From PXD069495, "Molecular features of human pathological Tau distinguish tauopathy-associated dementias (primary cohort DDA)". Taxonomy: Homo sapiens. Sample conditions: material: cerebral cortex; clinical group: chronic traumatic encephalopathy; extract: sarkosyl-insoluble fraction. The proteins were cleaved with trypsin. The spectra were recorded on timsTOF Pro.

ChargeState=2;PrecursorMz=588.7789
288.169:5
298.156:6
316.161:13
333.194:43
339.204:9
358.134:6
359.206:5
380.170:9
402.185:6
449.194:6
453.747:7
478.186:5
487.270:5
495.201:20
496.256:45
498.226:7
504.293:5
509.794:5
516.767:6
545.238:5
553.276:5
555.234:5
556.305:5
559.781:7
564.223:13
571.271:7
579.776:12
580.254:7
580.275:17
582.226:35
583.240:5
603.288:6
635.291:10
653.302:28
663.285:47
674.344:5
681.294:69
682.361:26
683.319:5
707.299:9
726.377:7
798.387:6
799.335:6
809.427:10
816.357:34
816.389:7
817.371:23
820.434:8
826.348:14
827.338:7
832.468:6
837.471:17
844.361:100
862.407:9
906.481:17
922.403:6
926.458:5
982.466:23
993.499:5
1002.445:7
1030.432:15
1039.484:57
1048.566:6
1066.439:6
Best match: HGGQDSVYWK
Confidence in the match: confident
Chemical formula: C53H73N15O16; Monoisotopic mass: 1175.5360 Da; Explained intensity: 65%; Taxon: Homo sapiens; Precursor neutral mass: 1175.543 Da; Termini: one end was not made by the enzyme; Order not shown by the fragments: G3-Q4
Peak annotations: 316.161 (y2-NH3+), 333.194 (y2+), 358.134 (internal GGQD), 380.170 (b4+), 495.201 (b5+), 496.256 (y3+), 564.223 (b6-H2O+), 579.776 (precursor-H2O++), 580.254 (precursor-NH3++), 580.275 (precursor-H2O++ isotope), 582.226 (b6+), 653.302 (a7+), 663.285 (b7-H2O+), 681.294 (b7+), 682.361 (y5+), 826.348 (b8-H2O+), 827.338 (b8-NH3+), 844.361 (b8+), 982.466 (y8+), 1002.445 (a9+), 1030.432 (b9+), 1039.484 (y9+)